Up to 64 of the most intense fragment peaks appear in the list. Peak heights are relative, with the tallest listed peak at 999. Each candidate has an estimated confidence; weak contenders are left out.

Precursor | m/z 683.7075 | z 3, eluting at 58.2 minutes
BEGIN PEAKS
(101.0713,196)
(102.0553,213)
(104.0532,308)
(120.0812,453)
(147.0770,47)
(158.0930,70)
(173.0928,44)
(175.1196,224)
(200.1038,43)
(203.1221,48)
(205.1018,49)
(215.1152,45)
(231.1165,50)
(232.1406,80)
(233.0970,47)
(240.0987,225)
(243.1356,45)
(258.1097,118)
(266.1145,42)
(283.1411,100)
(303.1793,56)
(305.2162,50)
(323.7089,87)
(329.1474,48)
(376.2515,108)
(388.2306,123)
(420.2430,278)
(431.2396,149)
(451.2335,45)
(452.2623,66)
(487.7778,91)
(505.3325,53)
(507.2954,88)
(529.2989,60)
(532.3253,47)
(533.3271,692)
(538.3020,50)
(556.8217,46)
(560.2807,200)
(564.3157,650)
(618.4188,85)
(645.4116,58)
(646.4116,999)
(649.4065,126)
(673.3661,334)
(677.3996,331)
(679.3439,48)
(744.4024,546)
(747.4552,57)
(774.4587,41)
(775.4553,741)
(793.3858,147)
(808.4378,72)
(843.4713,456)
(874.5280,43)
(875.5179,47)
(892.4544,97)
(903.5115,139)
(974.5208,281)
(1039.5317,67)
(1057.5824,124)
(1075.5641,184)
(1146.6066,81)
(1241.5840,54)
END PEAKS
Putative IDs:
#1 (tmtpro)-DLIEQATMVALEQAGR (prob. 99%)
Modifications: a TMTpro tag on the N-terminus
Elemental formula: C81[13C]7H150N22[15N]2O29S
Intensity explained: 70%
Backbone bonds with an ion: 15 of 15
Observed mass: 2048.101 Da
Order taken from the database: none
Marked peaks: [(175.1196, "y(1)+"), (232.1406, "y(2)+"), (303.1793, "y(3)+"), (431.2396, "y(4)+"), (560.2807, "y(5)+"), (673.3661, "y(6)+"), (744.4024, "y(7)+"), (843.4713, "y(8)+"), (974.5208, "y(9)+"), (1075.5641, "y(10)+"), (1146.6066, "y(11)+"), (420.2430, "b(1)+"), (533.3271, "b(2)+"), (646.4116, "b(3)+"), (775.4553, "b(4)+"), (903.5115, "b(5)+"), (158.0930, "y(1)-NH3+"), (215.1152, "y(2)-NH3+"), (1057.5824, "b(7)-H2O+"), (505.3325, "a(2)+"), (618.4188, "a(3)+"), (747.4552, "a(4)+"), (875.5179, "a(5)+"), (173.0928, "int AT"), (200.1038, "int QA"), (203.1221, "int MV-CO"), (205.1018, "int TM-CO"), (231.1165, "int MV"), (233.0970, "int TM"), (240.0987, "int EQ-H2O"), (243.1356, "int IE"), (258.1097, "int EQ"), (329.1474, "int EQA"), (101.0713, "immonium Q"), (102.0553, "immonium E"), (104.0532, "immonium M"), (305.2162, "cleaved tag")]

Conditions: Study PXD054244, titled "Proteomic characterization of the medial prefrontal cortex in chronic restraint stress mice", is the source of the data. Sample organism: Mus musculus. Proteins were proteolysed with trypsin. Spectrometer: Orbitrap Fusion Lumos.